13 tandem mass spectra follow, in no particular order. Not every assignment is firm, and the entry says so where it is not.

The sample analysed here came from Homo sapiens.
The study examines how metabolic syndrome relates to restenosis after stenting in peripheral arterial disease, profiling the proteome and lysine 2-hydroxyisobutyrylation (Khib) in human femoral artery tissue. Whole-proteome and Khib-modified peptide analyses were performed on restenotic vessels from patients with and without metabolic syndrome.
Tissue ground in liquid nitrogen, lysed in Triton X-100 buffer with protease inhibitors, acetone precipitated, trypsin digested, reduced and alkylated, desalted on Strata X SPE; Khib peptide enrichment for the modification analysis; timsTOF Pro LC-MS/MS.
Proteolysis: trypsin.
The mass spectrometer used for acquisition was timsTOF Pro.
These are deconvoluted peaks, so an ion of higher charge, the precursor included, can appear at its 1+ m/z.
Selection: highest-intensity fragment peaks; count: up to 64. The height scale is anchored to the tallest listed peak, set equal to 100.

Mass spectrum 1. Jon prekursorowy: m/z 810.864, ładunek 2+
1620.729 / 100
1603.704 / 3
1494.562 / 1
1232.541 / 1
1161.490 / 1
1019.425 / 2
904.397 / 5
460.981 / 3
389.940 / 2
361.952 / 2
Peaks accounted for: no ion series assigned
Rank 1: unassigned

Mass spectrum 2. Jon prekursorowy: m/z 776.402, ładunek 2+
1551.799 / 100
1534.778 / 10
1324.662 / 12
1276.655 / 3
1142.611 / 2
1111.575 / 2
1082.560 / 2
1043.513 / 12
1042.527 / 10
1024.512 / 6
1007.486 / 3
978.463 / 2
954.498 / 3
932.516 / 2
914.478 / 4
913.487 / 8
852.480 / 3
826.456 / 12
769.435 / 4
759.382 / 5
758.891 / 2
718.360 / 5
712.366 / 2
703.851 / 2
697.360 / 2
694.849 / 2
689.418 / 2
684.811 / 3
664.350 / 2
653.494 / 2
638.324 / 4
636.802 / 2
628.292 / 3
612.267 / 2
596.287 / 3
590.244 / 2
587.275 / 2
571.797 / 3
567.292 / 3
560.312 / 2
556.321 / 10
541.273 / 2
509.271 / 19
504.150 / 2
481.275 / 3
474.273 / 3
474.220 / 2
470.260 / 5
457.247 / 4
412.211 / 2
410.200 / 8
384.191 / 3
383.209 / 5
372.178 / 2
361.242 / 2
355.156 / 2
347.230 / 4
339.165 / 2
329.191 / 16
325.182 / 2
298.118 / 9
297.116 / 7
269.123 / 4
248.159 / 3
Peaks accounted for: no ion series assigned
Rank 1: none found

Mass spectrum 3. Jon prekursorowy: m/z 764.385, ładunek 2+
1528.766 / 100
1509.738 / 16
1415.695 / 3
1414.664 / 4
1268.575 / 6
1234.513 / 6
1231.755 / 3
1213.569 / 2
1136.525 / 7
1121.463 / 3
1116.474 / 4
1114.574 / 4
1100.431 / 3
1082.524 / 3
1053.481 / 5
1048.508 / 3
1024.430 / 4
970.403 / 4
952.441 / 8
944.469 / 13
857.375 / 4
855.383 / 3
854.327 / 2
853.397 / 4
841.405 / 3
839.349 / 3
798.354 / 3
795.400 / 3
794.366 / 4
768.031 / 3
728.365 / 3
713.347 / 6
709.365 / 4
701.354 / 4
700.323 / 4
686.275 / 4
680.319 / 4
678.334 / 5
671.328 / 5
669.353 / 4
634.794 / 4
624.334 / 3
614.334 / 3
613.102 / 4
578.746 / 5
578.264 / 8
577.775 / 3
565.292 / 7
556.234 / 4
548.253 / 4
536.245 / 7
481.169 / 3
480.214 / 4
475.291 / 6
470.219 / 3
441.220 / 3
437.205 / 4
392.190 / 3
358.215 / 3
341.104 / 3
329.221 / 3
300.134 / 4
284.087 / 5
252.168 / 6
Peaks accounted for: no ion series assigned
Rank 1: not identified

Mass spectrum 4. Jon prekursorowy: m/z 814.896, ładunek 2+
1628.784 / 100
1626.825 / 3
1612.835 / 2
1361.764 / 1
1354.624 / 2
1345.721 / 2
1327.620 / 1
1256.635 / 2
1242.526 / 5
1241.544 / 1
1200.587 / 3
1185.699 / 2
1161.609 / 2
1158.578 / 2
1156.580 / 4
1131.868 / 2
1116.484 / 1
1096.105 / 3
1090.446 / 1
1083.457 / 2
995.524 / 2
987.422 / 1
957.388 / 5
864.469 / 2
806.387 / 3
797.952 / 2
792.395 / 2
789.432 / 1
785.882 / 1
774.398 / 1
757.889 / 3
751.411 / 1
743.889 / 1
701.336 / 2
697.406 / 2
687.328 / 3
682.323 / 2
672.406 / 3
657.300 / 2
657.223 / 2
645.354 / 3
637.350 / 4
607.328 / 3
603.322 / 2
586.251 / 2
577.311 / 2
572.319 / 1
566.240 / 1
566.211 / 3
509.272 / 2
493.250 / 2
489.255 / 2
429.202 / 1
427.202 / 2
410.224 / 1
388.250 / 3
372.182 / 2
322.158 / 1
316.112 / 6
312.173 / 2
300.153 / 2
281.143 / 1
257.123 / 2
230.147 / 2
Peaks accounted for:
b3	300.153
y3	388.250
b4	429.202
b5	566.211
y6	672.406
precursor-NH3++	806.387
b8	957.388
y10	1200.587
b11	1241.544
b12	1354.624
precursor	1628.784
Rank 1: DLAEDLYDGQVLQK with a sodium ion in place of a proton (+21.982 Da); the site is not settled
Estimated probability: 40%
Lower-ranked matches: none in contention

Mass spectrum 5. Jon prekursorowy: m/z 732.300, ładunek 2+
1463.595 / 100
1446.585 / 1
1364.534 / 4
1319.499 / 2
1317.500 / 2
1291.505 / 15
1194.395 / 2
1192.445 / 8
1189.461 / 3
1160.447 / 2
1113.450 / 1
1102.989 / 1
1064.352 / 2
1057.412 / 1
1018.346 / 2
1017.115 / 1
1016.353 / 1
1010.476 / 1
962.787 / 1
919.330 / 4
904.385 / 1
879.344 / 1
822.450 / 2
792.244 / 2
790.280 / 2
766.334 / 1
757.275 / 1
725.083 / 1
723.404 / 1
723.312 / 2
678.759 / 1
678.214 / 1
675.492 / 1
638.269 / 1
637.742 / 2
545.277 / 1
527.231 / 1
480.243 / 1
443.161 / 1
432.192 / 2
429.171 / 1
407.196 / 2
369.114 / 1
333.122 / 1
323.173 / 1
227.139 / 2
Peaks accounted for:
y3	429.171
b4	432.192
b5	545.277
y10-NH3++	637.742
y6	790.280
y7	919.330
y9	1192.445
y10	1291.505
b11	1317.500
precursor	1463.595
Rank 1: TAVC[Carbamidomethyl]IENSC[Carbamidomethyl]MEK and a sodium ion in place of a proton (+21.982 Da), position not fixed by the fragments
Estimated probability: 90%
Lower-ranked matches: none in contention

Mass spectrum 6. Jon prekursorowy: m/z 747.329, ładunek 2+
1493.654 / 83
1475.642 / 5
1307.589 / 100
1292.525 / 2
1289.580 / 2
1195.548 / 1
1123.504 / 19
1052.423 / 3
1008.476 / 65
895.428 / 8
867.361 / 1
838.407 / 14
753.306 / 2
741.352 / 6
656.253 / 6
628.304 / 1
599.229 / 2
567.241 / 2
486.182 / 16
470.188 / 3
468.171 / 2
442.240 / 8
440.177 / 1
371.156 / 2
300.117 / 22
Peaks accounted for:
b3	300.117
b4	371.156
y4	442.240
b5-H2O	468.171
internal P[Oxidation]ADP[Oxidation]G	470.188
b5	486.182
internal P[Oxidation]ADP[Oxidation]GP	567.241
b6	599.229
y6	628.304
b7	656.253
y7	741.352
b8	753.306
y8	838.407
y9	895.428
y10	1008.476
b11	1052.423
y11	1123.504
y13-H2O	1289.580
y13	1307.589
precursor	1493.654
Rank 1: GEP[Oxidation]ADP[Oxidation]GPP[Oxidation]GEP[Oxidation]GPR
Estimated probability: 70%
Lower-ranked matches: none in contention

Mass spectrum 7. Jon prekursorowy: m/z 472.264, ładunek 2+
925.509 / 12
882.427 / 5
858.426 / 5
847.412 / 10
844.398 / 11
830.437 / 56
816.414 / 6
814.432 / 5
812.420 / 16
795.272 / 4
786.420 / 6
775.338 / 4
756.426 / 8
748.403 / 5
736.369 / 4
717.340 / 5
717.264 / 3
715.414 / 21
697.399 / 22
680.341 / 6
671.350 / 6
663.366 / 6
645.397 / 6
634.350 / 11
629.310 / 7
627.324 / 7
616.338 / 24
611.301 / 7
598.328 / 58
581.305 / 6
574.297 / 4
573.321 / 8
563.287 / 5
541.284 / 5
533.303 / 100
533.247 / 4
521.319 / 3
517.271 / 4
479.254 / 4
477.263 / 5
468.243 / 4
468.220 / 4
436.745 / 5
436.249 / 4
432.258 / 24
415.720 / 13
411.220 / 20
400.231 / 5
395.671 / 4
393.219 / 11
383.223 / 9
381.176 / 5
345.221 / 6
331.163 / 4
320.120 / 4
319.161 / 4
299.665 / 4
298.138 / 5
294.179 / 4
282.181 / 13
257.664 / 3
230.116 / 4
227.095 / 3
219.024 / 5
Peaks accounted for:
internal DVT[Dehydrated]	298.138
y6-H2O++	299.665
y3	345.221
b4-H2O	393.219
b4	411.220
y8++	415.720
y4	432.258
y5	533.303
y6-H2O	598.328
y6	616.338
y7-H2O	697.399
y7	715.414
y8-H2O	812.420
y8	830.437
Rank 1: LDVT[Dehydrated]TSIGR
Estimated probability: 85%
Lower-ranked matches: none in contention
PTMs: dehydration on T4

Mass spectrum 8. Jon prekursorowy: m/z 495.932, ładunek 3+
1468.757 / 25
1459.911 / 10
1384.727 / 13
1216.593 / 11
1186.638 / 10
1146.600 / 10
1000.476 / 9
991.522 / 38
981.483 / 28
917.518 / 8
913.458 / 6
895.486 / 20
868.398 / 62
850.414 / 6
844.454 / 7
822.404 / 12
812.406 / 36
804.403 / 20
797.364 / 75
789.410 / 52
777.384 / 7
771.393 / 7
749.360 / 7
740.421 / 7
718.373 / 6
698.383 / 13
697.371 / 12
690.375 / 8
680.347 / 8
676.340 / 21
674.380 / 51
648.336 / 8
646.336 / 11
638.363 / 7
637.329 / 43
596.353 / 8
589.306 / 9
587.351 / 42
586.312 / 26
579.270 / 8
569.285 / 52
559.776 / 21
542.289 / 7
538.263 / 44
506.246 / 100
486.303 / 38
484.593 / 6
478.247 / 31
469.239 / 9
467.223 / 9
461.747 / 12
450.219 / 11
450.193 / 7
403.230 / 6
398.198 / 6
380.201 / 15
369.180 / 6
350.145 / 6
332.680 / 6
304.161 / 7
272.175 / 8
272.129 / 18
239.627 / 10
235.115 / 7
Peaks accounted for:
y2	272.175
b6-NH3++	398.198
b7++	450.219
y4	486.303
b4	569.285
y5	587.351
y6	674.380
b5-NH3	680.347
b5	697.371
y7-H2O	771.393
y7	789.410
b6	812.406
y8	917.518
b8	1000.476
Rank 1: RPWEKN[Deamidated]STTLPR
Estimated probability: 99%
Lower-ranked matches: none in contention
PTMs: deamidation on N6

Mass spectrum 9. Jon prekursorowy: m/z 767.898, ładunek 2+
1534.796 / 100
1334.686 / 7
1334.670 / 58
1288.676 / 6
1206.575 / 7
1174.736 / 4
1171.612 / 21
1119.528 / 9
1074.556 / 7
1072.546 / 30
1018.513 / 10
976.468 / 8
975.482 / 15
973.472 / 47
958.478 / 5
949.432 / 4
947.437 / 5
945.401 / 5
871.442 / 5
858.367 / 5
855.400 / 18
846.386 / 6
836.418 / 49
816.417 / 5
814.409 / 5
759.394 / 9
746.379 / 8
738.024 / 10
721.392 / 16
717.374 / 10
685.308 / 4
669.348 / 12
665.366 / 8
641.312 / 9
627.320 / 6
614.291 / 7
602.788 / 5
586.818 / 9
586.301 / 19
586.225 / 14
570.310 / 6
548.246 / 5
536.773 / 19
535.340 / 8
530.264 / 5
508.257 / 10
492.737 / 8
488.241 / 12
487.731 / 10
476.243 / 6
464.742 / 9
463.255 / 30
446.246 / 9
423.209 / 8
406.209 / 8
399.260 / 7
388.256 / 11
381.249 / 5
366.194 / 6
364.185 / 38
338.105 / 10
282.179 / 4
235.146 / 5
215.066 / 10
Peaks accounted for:
b3	364.185
y4	388.256
b4	463.255
y10++	536.773
y11++	586.301
b11++	602.788
y13++	717.374
y7	721.392
precursor-NH3++	759.394
b7	814.409
y8	836.418
b8	871.442
y9	973.472
b9	1018.513
y10	1072.546
y11	1171.612
y12	1334.670
precursor	1534.796
Rank 1: TVYVVHDGFEGLAK
Estimated probability: 99%
Lower-ranked matches: none in contention
PTMs: none

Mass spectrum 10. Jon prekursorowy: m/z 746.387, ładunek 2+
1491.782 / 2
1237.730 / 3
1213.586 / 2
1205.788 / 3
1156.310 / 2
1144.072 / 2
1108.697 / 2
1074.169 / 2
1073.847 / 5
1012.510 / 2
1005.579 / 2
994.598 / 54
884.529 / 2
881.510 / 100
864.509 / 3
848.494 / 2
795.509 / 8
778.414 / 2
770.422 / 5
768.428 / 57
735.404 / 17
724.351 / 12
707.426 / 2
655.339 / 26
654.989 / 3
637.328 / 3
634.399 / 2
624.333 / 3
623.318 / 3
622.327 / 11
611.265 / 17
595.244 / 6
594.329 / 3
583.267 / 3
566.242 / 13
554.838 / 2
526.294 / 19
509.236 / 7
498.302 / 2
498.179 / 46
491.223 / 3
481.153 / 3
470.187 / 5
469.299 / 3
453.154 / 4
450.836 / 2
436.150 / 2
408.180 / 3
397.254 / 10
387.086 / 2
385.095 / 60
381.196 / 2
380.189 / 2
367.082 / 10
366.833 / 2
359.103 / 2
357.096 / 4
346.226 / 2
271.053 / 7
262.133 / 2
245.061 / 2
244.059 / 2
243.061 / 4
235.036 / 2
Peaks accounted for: no ion series assigned
Rank 1: PKLLHC[Carbamidomethyl]GHTIC[Carbamidomethyl]R
Estimated probability: 30%
Lower-ranked matches: none in contention

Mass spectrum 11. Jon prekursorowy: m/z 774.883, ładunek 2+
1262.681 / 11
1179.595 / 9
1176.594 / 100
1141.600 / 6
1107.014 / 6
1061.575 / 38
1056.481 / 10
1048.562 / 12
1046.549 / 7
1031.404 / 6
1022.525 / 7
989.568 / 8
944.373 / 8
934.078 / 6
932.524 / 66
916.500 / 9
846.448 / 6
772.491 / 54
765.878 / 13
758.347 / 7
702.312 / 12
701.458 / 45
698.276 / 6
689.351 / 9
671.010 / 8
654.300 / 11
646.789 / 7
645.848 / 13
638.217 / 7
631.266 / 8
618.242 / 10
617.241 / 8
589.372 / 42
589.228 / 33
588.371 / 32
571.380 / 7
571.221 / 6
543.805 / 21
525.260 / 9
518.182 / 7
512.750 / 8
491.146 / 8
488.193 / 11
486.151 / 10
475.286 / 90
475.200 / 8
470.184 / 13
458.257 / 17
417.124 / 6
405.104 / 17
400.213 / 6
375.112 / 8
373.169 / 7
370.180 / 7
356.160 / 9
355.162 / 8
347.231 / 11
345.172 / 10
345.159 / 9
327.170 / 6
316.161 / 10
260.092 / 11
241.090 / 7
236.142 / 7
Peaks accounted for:
b3	260.092
internal C[Carbamidomethyl]AL	345.159
y3	347.231
b4-H2O	355.162
b4	373.169
internal DQ[Deamidated]C[Carbamidomethyl]	405.104
y4-NH3	458.257
b5-H2O	470.184
y4	475.286
b5	488.193
y5	588.371
b6	617.241
y6	701.458
precursor-H2O++	765.878
y7	772.491
y8	932.524
b9-NH3	944.373
b10-H2O	1056.481
y9	1061.575
y10	1176.594
Rank 1: GDSIDQ[Deamidated]C[Carbamidomethyl]ALIQSIK
Estimated probability: 99%
Lower-ranked matches: none in contention
PTMs: deamidation on Q6 and carbamidomethylation on C7

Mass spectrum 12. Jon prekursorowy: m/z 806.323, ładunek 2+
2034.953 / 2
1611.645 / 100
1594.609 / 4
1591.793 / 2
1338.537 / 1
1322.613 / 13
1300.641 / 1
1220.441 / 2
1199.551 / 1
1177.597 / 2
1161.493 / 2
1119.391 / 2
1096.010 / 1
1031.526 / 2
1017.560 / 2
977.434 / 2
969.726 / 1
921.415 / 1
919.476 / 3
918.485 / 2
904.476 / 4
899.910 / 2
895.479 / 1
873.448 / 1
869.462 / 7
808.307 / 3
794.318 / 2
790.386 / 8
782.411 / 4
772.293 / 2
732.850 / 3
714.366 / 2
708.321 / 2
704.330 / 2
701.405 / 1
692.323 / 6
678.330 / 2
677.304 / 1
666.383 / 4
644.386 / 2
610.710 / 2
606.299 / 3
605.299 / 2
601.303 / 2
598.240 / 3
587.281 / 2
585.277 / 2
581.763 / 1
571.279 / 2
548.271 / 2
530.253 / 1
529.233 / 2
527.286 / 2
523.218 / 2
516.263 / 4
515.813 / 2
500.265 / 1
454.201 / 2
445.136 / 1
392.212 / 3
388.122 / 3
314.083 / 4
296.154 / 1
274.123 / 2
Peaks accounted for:
b2	274.123
y4	392.212
y6	606.299
y9	977.434
y11-NH3	1161.493
b10	1220.441
y12	1338.537
precursor	1611.645
Rank 1: C[Carbamidomethyl]IC[Carbamidomethyl]NSGYEVDSTGK, carrying a sodium ion in place of a proton (+21.982 Da) at an undetermined site
Estimated probability: 30%
Lower-ranked matches: none in contention

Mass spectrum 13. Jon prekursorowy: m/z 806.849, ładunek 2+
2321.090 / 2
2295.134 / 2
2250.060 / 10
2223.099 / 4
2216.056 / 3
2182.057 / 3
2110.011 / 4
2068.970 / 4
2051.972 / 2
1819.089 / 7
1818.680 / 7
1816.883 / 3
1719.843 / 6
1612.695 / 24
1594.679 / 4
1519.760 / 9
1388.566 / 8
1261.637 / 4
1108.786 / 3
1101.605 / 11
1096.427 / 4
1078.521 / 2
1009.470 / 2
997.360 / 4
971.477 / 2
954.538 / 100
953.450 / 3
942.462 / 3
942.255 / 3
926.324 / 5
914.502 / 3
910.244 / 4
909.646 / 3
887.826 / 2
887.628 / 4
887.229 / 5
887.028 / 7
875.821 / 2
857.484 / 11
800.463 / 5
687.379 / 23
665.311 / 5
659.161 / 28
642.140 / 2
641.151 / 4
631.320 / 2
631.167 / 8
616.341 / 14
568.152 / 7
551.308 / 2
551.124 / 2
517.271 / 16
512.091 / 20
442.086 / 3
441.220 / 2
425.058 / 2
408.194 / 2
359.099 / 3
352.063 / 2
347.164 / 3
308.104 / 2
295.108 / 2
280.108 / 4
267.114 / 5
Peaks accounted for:
internal C[Carbamidomethyl]F	308.104
y3	347.164
b2	352.063
b3	512.091
y5	517.271
y11++	551.308
y6	616.341
a4	631.167
y12++	631.320
b4-H2O	641.151
b4	659.161
y7	687.379
y8	800.463
y9	857.484
b7	926.324
y10	954.538
b8	997.360
b9	1096.427
y11	1101.605
y12	1261.637
precursor	1612.695
Rank 1: C[Cysteinyl]EC[Carbamidomethyl]FPGLAVGLDGR
Estimated probability: 90%
Lower-ranked matches: none in contention
PTMs: cysteinylation on C1 and carbamidomethylation on C3